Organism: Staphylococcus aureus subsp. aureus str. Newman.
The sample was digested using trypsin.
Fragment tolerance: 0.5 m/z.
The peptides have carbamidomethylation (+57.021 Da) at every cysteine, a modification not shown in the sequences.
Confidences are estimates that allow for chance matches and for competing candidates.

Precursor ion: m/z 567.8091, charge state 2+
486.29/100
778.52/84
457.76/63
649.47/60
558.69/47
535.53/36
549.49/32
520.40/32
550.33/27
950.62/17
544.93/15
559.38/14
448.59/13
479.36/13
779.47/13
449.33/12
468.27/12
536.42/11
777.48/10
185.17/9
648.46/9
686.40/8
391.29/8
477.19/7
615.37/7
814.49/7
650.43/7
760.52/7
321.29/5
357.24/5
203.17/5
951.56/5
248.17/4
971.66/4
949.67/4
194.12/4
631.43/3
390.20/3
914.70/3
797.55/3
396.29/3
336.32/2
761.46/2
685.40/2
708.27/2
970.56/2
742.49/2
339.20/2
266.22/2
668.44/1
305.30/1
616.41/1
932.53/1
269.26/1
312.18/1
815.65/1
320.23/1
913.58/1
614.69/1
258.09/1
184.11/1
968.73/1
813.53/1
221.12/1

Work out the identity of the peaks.
b4 at 486.29, y6 at 778.52, y7(2+) at 457.76, y5 at 649.47, p-18(2+) at 558.69, y4 at 520.40, b8 at 950.62, y6 isotope at 779.47, y3 at 449.33, b4-18 at 468.27, y1 at 185.17, b6 at 686.40, b5 at 615.37, b7 at 814.49, y5 isotope at 650.43, y6-18 at 760.52, y2 at 321.29, b3 at 357.24, b2-18 at 203.17, b8 isotope at 951.56, y8 at 971.66, y5-18 at 631.43, y7 at 914.70, b7-17 at 797.55, b5 isotope at 616.41, b7 isotope at 815.65

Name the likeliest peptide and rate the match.
#1 YGK(+8.01)EEAQK(+8.01)R(+10.01) 0.99

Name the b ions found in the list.
b3, b4, b5, b6, b7 and b8.